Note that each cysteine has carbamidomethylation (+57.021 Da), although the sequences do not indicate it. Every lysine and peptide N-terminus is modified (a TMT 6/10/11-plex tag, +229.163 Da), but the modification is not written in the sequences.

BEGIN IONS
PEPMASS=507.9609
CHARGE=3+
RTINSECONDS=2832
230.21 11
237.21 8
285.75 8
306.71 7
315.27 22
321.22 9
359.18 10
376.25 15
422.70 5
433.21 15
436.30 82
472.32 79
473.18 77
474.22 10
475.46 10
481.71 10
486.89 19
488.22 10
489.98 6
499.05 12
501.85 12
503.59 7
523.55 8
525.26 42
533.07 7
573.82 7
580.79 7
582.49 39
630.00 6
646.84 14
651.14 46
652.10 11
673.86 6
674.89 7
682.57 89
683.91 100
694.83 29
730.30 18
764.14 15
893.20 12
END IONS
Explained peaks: y1 +K 376.25, y2++ +P 237.21, y3++ +R 315.27, y5++ +LE 436.30, y7++ +YE 582.49, b3 +EYE 651.14, b4 +L 764.14, b5 +E 893.20, b6++ +R 525.26, b1 or y1-NH3 359.18, precursor-H2O+++ 501.85, b3 iso1 652.10
Proposed sequence: EYELERPK
Reliability: 0.99
Runners-up: none close
Formula: C63[13C]8H114N14[15N]2O20
Precursor mass error: +0.3 ppm
Bond coverage: 6 of 7
Taxon: Mus musculus
Precursor neutral mass: 1520.861 Da
Order taken from the database: Y2-E3

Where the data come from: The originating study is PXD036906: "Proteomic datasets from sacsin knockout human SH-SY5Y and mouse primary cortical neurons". Species sampled: Mus musculus. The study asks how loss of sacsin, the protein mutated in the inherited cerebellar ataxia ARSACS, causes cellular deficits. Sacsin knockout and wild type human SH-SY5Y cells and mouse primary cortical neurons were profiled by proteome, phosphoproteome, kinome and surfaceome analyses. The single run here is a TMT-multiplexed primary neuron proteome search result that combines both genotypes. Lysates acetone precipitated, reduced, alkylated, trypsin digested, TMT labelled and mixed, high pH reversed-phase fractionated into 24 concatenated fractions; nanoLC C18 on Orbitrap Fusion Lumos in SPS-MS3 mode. Enzyme used for proteolysis: trypsin. For these spectra the fragmentation method was CID. Fragment masses are of low resolution, good to about 0.5 m/z.